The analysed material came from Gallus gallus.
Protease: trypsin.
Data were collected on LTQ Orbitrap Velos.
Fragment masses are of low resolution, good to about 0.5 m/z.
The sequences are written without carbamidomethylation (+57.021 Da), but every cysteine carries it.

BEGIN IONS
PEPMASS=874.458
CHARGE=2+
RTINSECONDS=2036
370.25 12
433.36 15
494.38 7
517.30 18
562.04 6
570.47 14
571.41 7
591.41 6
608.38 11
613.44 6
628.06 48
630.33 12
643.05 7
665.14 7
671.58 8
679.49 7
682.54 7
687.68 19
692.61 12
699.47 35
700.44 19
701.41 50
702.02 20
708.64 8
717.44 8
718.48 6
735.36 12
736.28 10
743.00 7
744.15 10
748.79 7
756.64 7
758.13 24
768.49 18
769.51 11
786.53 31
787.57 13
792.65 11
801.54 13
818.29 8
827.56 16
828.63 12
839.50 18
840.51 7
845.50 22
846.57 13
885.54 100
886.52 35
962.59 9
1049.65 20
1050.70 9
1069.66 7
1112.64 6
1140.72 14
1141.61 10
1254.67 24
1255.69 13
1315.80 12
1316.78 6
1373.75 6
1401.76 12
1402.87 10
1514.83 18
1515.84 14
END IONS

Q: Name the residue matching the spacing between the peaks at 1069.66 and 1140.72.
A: The step is 71.06; alanine (A) has residue mass 71.04 and matches it.

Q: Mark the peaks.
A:
494.38	y4
608.38	y5 +N
679.49	y6 +A
962.59	y9 +VPS
1049.65	y10 +S
1315.80	y12 +HE
818.29	y14^2+ +YR
433.36	b3 +IYR
570.47	b4 +H
699.47	b5 +E
786.53	b6 +S
885.54	b7 +V
1069.66	b9 +PS
1140.72	b10 +A
1254.67	b11 +N
628.06	b11^2+
1401.76	b12 +F
701.41	b12^2+
1514.83	b13 +L
758.13	b13^2+
801.54	b14^2+ +S
591.41	y5-NH3
845.50	y8-H2O
682.54	b5-NH3
768.49	b6-H2O
1112.64	a10
1373.75	a12
571.41	b4 iso1
700.44	b5 iso1
787.57	b6 iso1
886.52	b7 iso1
1050.70	y10 iso1
1141.61	b10 iso1
1255.69	b11 iso1
1316.78	y12 iso1
1402.87	b12 iso1
1515.84	b13 iso1

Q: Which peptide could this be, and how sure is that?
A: IYRHESVPSANFLSK
Confidence: 99%